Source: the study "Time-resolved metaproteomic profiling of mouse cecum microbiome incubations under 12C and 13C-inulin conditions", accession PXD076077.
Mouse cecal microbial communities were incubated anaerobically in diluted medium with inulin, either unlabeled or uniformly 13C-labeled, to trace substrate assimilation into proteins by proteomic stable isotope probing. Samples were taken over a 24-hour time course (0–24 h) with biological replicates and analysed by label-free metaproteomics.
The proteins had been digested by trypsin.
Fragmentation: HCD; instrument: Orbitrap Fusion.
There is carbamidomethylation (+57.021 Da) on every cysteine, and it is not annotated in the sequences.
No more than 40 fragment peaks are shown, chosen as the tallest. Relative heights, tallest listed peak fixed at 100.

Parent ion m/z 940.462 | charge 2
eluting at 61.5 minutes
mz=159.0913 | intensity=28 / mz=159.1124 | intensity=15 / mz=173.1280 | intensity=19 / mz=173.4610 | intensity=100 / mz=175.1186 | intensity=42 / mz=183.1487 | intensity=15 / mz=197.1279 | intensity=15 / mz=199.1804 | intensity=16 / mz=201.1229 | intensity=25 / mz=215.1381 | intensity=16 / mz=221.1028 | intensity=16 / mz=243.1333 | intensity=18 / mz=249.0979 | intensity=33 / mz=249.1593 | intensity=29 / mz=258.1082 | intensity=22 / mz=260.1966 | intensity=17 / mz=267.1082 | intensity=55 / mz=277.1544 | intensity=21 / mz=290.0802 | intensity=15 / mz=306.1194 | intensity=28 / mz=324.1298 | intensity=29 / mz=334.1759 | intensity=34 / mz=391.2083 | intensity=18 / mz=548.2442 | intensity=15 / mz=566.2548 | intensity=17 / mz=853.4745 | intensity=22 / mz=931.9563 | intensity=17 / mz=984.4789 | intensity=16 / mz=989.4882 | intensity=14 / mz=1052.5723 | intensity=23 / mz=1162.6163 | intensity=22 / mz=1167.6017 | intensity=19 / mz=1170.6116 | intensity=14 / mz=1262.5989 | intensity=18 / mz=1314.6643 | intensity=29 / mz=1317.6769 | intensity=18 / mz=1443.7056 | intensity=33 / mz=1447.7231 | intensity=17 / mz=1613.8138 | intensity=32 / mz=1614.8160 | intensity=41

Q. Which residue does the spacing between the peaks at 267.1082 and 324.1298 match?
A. Difference 57.0216, in line with glycine (G) (residue mass 57.0215).

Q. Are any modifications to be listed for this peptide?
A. None to report.

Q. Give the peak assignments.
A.
- 175.1186: y1
- 249.0979: b2-H2O
- 267.1082: b2
- 306.1194: b3-H2O
- 324.1298: b3
- 548.2442: b5-H2O
- 566.2548: b5
- 853.4745: y7
- 931.9563: p-NH3(2+)
- 1052.5723: y9
- 1167.6017: y10
- 1314.6643: y11
- 1443.7056: y12
- 1613.8138: y14
- 1614.8160: y14 13C

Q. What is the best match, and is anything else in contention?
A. EHGLEFDQAYTSLLTR (99%)

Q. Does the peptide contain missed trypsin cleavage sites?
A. No, none.

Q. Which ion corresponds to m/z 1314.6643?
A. The peak at m/z 1314.6643 comes from y11, that is, the last 11 residues (FDQAYTSLLTR), charge 1+.

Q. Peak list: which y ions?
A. y1, y7, y9, y10, y11, y12 and y14.

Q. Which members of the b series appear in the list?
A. b2, b3 and b5.